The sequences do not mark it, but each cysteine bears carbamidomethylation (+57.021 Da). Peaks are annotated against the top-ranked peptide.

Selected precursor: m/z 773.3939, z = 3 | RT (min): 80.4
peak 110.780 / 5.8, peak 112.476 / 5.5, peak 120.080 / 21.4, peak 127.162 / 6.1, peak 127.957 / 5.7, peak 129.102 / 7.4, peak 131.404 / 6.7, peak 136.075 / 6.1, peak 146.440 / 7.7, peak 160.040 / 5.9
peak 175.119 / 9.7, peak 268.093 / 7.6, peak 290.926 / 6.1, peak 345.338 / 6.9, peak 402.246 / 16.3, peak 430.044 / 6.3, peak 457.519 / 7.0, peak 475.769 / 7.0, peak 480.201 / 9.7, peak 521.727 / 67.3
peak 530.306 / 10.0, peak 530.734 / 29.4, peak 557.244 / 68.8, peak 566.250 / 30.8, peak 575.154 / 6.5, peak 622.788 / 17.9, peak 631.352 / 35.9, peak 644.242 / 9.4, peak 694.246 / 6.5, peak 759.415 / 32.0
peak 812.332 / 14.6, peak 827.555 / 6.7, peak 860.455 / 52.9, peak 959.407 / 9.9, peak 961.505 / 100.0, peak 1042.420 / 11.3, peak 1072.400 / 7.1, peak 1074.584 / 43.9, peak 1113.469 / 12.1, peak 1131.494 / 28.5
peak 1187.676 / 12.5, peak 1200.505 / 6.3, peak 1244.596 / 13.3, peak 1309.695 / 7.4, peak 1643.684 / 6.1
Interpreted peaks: 175.119: y1 +R; 402.246: y3 +VQ; 530.306: y4 +Q; 631.352: y5 +T; 759.415: y6 +Q; 860.455: y7 +T; 961.505: y8 +T; 1074.584: y9 +L; 1187.676: y10 +L; 644.242: b5; 812.332: b7 +PA; 959.407: b8 +F; 480.201: b8 2+; 530.734: b9 2+ +T; 1131.494: b10 +A; 566.250: b10 2+; 1244.596: b11 +L; 622.788: b11 2+; 268.093: b2-H2O; 521.727: b9-H2O 2+; 1113.469: b10-H2O; 557.244: b10-H2O 2+; 120.080: imm(F)
Peptide matches:
- (+42.01)-NEDKDPAFTALLTTQTQVQR (99%)
Mods: acetylation on the N-terminus
Formula: C99H160N28O36
Precursor mass error: +2.1 ppm
Backbone bonds with an ion: 13 of 19
Source protein: Cysteine-rich secretory protein 3 (CRISP3, P54108)
Protein positions: 21-40
Protein's organism: Homo sapiens

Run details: The sample analysed here came from Homo sapiens. Ions fragmented via HCD.